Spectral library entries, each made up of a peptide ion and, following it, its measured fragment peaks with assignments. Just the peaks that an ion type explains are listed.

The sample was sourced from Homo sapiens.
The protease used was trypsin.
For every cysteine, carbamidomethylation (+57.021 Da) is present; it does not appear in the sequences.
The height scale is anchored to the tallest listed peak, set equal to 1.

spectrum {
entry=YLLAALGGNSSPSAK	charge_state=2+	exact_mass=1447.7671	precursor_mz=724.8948
#Ion m/z	intensity	Annotation
804.384	1.00	y(9)
747.366	0.90	y(8)
402.230	0.63	y(4)
645.398	0.60	b(6)
988.500	0.58	y(11)
256.165	0.45	int. LAA
532.311	0.39	b(5)
643.365	0.39	y(14)(2+)
1059.541	0.33	y(12)
390.234	0.26	b(3)
461.271	0.24	b(4)
917.459	0.24	y(10)
1172.618	0.22	y(13)
690.352	0.22	y(7)
}
ID confidence: secure, 99%